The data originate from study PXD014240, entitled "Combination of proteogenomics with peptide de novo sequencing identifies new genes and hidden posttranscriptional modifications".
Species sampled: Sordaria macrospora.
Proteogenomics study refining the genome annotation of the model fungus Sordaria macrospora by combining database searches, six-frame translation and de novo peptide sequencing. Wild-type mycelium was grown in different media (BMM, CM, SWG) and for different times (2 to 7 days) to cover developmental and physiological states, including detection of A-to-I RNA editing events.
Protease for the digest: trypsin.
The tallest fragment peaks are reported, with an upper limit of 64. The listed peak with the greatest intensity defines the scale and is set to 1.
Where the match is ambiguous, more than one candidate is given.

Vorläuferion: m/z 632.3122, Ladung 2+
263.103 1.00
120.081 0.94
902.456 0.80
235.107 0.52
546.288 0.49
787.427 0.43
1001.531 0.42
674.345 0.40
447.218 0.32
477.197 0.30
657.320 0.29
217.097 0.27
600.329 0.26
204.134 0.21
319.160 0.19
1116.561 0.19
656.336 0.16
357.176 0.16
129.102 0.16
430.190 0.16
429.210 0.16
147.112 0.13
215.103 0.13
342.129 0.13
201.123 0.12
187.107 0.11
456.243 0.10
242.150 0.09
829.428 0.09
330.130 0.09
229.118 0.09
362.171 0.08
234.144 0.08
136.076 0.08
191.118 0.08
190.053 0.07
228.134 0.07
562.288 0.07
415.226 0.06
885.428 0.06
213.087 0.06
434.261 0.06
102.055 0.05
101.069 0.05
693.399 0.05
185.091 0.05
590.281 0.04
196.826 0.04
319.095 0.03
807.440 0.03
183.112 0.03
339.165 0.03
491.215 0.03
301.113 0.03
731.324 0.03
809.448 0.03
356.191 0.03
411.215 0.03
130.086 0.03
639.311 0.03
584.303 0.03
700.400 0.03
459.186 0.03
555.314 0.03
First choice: FDVDIQVQDGK
ID confidence: firm, 99%
Modifications: none | Elemental formula: C55H86N14O20 | Monoisotopic mass: 1262.6143 Da | Precursor error: -3.5 ppm | Share of listed intensity explained: 83% | Bonds covered: 10 of 10 | Protein match: K Homology domain-containing protein (SMACR_06322, A0A8S9A2Y0) | Species: Sordaria macrospora | Measured neutral mass: 1262.610 Da
Interpreted peaks: 101.069 imm. Q | 120.081 imm. F | 129.102 y1-H2O | 130.086 y1-NH3 | 147.112 y1 | 187.107 y2-NH3 | 201.123 int. DI-CO | 204.134 y2 | 215.103 int. DV | 228.134 int. QV | 229.118 int. DI | 235.107 a2 | 242.150 int. IQ | 263.103 b2 | 301.113 int. QDG | 319.160 y3 | 330.130 int. DVD | 356.191 int. QVQ | 357.176 int. DIQ | 362.171 b3 | 429.210 y4-H2O | 430.190 y4-NH3 | 447.218 y4 | 456.243 int. VDIQ | 459.186 b4-H2O | 477.197 b4 | 546.288 y5 | 562.288 a5 | 590.281 b5 | 656.336 y6-H2O | 657.320 y6-NH3 | 674.345 y6 | 787.427 y7 | 885.428 y8-NH3 | 902.456 y8 | 1001.531 y9 | 1116.561 y10